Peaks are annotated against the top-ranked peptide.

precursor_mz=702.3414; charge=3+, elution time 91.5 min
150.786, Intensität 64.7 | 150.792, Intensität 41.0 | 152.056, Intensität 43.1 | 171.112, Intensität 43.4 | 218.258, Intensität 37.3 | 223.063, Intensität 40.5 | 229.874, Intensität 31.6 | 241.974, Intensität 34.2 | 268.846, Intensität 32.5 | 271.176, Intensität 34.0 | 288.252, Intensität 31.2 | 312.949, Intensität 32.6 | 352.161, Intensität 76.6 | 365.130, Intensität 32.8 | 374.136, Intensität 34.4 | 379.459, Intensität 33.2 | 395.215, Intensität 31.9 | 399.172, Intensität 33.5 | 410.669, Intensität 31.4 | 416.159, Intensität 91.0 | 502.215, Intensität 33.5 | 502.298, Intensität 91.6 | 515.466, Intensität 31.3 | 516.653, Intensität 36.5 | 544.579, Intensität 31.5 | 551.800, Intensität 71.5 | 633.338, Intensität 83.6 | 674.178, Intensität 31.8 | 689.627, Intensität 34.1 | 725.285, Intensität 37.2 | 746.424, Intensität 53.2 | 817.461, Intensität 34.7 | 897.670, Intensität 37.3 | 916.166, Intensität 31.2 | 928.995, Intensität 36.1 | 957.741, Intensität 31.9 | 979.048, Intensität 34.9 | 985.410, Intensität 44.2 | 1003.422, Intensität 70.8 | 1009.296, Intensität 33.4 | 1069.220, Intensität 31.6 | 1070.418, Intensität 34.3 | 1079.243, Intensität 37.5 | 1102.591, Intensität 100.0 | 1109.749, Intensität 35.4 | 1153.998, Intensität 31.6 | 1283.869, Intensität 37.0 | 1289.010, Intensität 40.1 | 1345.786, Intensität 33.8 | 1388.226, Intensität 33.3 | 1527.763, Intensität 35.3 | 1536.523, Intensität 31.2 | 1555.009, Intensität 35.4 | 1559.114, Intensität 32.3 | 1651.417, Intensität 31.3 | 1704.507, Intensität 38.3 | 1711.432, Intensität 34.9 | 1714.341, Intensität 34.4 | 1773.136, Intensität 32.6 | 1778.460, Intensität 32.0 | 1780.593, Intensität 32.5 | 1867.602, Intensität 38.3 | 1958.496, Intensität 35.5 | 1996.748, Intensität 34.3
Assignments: 502.298 (y6); 633.338 (y7 +M); 746.424 (y8 +I); 817.461 (y9 +A); 1102.591 (y12 +PTS); 551.800 (y12²⁺); 416.159 (b5); 1003.422 (b10); 352.161 (b5-CH4SO); 985.410 (b10-H2O); 374.136 (int. M(+15.99)PE); 399.172 (int. PGM(+15.99)P)
Potential peptides:
* GGPGM(+15.99)PEM(+15.99)LTPTSAIMGAGLGK	0.90
PTMs: oxidation on M5 and oxidation on M8; Mass error: +1.0 ppm; Explained intensity: 30%; Bond coverage: 6 of 21; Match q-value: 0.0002; Source protein: dihydroxy-acid dehydratase (CHLRE_03g206600v5, A8IX80); Taxon: Chlamydomonas reinhardtii; Residues whose order the peaks leave open: G1-M5, P6-T10, P11-S13, G17-K22

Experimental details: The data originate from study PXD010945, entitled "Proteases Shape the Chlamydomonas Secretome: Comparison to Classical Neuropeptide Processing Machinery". The sample was prepared from Chlamydomonas reinhardtii. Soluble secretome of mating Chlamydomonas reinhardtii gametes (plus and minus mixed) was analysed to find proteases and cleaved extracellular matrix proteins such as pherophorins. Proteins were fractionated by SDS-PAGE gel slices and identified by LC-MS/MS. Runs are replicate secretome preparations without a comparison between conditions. Soluble mating secretome separated by SDS-PAGE, gel slices in-gel digested with trypsin; nanoUPLC C18 reversed-phase, 3-35% acetonitrile gradient, Orbitrap Fusion DDA; Mascot search. Experimental condition: material: soluble secretome of mating gametes; extract: SDS-PAGE gel slice, tryptic digest. Digestion of the proteins employed trypsin. Mass spectrometer: Orbitrap Fusion.